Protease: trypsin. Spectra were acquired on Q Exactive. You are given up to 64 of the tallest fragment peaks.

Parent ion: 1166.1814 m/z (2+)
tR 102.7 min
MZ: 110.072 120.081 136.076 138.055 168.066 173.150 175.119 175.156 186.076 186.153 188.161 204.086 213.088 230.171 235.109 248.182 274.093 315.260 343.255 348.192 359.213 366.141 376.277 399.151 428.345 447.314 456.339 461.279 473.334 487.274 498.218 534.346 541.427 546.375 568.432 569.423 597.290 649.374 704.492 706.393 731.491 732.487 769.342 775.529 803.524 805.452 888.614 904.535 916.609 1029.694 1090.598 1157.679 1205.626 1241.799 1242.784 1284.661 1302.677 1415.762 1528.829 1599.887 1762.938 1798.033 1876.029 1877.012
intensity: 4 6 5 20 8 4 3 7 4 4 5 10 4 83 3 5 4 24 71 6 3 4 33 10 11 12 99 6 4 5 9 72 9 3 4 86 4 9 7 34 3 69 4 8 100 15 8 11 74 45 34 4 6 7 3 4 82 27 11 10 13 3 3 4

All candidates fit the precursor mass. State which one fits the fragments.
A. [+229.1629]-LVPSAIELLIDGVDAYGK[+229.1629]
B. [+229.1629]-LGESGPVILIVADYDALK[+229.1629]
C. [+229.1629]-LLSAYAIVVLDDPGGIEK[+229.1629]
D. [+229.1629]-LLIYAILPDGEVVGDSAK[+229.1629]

Answer: D

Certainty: 99%
Ion assignments: y1 +K[+229.1629] = 376.277; y2 +A = 447.314; y3 +S = 534.346; y4 +D = 649.374; y5 +G = 706.393; y7 +VV = 904.535; y9 +GE = 1090.598; y10 +D = 1205.626; y11 +P = 1302.677; y12 +L = 1415.762; y14 +AI = 1599.887; y15 +Y = 1762.938; y16 +I = 1876.029; b1 +[+229.1629]-L = 343.255; b2 +L = 456.339; b3 +I = 569.423; b4 +Y = 732.487; b5 +A = 803.524; b6 +I = 916.609; b7 +L = 1029.694; b15 = 1798.033; y11-18 = 1284.661; a1 = 315.260; a2 = 428.345; a3 = 541.427; a4 = 704.492; a5 = 775.529; a6 = 888.614; precursor-17^2 = 1157.679; int. PD = 213.088; int. YA = 235.109; int. IYA = 348.192; int. PDGE = 399.151; int. LIYA = 461.279; int. PDGEV = 498.218; int. PDGEVV = 597.290; immonium Y = 136.076; intact tag = 230.171